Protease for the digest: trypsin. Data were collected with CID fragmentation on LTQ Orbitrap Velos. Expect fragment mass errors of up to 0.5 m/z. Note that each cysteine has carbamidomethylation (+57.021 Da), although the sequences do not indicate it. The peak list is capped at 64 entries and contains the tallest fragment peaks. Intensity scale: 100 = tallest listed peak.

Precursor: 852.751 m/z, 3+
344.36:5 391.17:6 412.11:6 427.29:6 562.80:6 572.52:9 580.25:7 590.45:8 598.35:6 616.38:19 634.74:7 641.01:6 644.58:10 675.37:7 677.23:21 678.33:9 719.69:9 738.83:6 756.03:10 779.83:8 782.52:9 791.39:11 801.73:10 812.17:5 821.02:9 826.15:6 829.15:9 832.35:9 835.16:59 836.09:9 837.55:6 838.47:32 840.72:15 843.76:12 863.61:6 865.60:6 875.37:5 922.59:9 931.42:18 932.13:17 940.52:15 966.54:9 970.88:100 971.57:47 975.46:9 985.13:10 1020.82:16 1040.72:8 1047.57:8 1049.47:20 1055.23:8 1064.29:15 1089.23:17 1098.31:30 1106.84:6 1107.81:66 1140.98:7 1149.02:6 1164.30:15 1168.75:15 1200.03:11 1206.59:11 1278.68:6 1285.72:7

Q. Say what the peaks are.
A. 590.45 = y5, 677.23 = y6 +S, 863.61 = y7 +W, 1049.47 = y9 +DA, 922.59 = y16 2+, 970.88 = y17 2+ +P, 1020.82 = y18 2+ +V, 1064.29 = y19 2+ +S, 1107.81 = y20 2+ +S, 738.83 = y20 3+, 1164.30 = y21 2+ +L, 1200.03 = y22 2+ +A, 616.38 = b7, 940.52 = b18 2+, 1040.72 = b20 2+ +SI, 1098.31 = b21 2+ +D, 1055.23 = y19-H2O 2+, 412.11 = b5-H2O, 598.35 = b7-H2O, 838.47 = b17-H2O 2+, 931.42 = b18-H2O 2+, 1089.23 = b21-H2O 2+, 678.33 = y6 iso1

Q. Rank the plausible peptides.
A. GTALSSVPVGHVDTWDAWSIDTNK (0.99)

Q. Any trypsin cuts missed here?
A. No.

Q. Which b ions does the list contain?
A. b7, b18, b20 and b21.

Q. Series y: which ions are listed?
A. y5, y6, y7, y9, y16, y17, y18, y19, y20, y21 and y22.